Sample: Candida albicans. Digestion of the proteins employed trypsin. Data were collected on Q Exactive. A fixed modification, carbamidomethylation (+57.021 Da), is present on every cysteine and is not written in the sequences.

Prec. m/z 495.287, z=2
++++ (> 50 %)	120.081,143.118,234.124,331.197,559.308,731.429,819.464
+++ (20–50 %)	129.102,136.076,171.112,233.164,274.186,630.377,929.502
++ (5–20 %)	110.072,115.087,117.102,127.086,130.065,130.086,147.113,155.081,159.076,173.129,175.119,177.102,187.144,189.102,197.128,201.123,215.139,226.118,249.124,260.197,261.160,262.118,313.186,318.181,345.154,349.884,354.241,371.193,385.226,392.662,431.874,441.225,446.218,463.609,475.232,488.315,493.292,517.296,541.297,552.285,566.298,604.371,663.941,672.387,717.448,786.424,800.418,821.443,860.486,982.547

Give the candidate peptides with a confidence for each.
AVFIIDPSK
Assignment confidence: very strong

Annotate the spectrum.
y1 = 147.113, y3 = 331.197, y5 = 559.308, y6 = 672.387, y7 = 819.464, b2 = 171.112, b3 = 318.181, y1-H2O = 129.102, y1-NH3 = 130.086, y3-H2O = 313.186, y5-H2O = 541.297, a2 = 143.118, immonium F = 120.081

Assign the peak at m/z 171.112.
Ion: b2. m/z: 171.112. Corresponds to the first 2 residues (AV), charge 1+.

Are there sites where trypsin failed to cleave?
Zero missed sites.